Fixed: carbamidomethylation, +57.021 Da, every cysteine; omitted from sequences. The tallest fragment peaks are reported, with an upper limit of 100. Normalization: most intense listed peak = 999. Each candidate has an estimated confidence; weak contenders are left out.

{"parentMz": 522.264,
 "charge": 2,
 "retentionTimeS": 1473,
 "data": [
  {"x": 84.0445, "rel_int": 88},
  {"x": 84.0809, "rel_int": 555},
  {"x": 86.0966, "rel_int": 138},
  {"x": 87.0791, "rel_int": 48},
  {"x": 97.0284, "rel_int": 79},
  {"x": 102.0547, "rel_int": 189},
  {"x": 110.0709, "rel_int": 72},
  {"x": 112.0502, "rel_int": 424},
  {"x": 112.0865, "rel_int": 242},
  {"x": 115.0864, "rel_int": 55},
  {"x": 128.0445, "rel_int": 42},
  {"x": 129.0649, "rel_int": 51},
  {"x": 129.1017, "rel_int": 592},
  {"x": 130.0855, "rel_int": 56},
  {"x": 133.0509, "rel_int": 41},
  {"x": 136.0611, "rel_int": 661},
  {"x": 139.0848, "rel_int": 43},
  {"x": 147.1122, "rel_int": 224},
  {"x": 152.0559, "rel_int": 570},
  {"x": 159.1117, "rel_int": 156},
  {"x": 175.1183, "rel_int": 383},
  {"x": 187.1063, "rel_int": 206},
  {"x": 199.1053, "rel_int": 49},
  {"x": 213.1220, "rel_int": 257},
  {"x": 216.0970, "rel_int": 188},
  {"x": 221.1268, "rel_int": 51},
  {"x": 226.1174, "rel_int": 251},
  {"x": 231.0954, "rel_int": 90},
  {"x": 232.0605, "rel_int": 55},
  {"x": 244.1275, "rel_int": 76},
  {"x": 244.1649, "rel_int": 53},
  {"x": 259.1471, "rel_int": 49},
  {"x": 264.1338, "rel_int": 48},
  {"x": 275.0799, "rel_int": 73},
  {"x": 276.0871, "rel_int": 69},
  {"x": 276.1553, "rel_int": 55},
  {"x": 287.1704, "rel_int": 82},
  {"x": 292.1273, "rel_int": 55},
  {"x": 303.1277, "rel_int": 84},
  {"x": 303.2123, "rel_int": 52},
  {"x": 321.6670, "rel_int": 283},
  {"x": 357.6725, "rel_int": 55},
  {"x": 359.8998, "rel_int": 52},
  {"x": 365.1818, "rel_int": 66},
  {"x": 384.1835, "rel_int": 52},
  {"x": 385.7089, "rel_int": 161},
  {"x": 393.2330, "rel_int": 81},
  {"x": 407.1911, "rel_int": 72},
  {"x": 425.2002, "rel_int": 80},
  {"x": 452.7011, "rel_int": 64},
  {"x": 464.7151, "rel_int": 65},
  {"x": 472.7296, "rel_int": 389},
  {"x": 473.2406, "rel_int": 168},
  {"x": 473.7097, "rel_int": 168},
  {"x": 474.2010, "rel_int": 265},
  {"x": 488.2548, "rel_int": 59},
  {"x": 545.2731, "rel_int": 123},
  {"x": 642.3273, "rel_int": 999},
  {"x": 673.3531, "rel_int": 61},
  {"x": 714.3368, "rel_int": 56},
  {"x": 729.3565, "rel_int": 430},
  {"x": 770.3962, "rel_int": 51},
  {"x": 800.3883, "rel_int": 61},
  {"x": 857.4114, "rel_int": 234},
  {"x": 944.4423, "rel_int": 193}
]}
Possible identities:
#1 VSGASPGGQQR [confident]
Chemical formula: C41H70N16O16 | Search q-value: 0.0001 | Source protein: Synapsin-1 (Syn1, P09951) | Position in protein: 575-585
Fragment ions:
642.3273,y6
729.3565,y7
472.7296,y10^2
175.1183,y1
321.6670,y6^2
226.1174,b3-H2O
112.0865,Imm-R-NH3
857.4114,y9
187.1063,b2
944.4423,y10
216.0970,internal SGA
159.1117,a2
545.2731,y5
84.0445,Imm-Q-NH3
303.1277,internal SGAS
244.1275,b3
365.1818,y7^2
800.3883,y8
488.2548,y4
384.1835,b5-H2O

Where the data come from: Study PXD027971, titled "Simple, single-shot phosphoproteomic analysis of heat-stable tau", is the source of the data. Organisms in this study: Macaca mulatta and Rattus norvegicus. The proteins were cleaved with trypsin. The instrument was Q Exactive.